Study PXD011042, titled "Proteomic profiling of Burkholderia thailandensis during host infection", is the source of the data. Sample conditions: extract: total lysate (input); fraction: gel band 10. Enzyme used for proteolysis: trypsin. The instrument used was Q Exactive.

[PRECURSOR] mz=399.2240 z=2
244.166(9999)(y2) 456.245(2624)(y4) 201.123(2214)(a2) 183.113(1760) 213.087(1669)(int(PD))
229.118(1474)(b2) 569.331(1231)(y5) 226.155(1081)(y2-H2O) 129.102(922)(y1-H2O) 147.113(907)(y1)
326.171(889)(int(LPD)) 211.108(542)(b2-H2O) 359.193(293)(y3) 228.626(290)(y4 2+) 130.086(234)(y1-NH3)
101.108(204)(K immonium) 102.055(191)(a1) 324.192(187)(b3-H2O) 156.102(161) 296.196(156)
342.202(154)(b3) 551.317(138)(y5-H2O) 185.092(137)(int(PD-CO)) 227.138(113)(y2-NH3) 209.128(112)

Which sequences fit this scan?
EVLPDPK
Match probability: 99%
Other candidates: -